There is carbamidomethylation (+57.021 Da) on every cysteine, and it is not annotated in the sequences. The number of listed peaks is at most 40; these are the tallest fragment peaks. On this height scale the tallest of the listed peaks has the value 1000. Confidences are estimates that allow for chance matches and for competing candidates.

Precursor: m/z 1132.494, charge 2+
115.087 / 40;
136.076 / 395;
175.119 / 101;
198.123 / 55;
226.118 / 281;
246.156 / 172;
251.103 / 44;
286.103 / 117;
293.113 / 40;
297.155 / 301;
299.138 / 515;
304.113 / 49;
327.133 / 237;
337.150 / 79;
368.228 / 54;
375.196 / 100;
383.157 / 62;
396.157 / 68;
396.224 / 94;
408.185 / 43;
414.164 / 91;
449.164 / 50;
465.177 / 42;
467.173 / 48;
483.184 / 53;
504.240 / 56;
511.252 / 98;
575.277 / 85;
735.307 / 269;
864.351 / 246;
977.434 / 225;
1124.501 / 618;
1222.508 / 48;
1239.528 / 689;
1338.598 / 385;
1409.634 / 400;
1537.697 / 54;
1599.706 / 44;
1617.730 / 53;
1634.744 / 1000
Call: YYSSEPQAVDFLECAEEAR
Assignment confidence: very strong, 99%
PTMs: only the fixed ones
Molecular formula: C98H142N24O36S
Calculated mass: 2262.9739 Da
Cleavages seen: 16 of 18
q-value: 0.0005
Fragment matches:
* 136.08 = imm. Y
* 175.12 = y1
* 198.12 = int(PQ-CO)
* 226.12 = int(PQ)
* 246.16 = y2
* 251.10 = int(YS)
* 286.10 = int(SSE-H2O)
* 297.16 = int(PQA)
* 299.14 = a2
* 304.11 = int(SSE)
* 327.13 = b2
* 375.20 = y3
* 396.16 = b3-H2O
* 396.22 = int(PQAV)
* 414.16 = b3
* 467.17 = int(YSSE)
* 483.18 = b4-H2O
* 504.24 = y4
* 511.25 = int(PQAVD)
* 575.28 = y5
* 735.31 = y6
* 864.35 = y7
* 977.43 = y8
* 1124.50 = y9
* 1222.51 = y10-NH3
* 1239.53 = y10
* 1338.60 = y11
* 1409.63 = y12
* 1537.70 = y13
* 1617.73 = y14-NH3
* 1634.74 = y14

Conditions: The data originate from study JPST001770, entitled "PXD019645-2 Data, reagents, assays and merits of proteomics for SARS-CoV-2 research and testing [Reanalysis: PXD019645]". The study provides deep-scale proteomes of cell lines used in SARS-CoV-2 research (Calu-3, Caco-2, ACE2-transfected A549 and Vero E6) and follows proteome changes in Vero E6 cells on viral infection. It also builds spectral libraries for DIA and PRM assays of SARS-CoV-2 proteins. Digestion: trypsin. Instrument of acquisition: Orbitrap Fusion Lumos.